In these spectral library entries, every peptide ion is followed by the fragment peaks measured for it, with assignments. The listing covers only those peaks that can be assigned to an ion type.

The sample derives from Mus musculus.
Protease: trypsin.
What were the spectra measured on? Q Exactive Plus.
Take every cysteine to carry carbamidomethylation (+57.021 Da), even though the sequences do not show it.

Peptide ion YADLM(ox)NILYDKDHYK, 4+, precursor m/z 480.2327
136.075	999	immonium Y
147.112	157	y1
207.112	151	a2
235.108	111	b2
310.176	57	y2
350.132	231	b3
394.194	149	y6-H2O++
447.233	122	y3
463.215	112	b4
484.726	101	y7++
541.266	170	y8++
562.261	42	y4
787.370	46	y6-H2O
805.386	161	y6
968.449	107	y7
Reliability: confident, 99%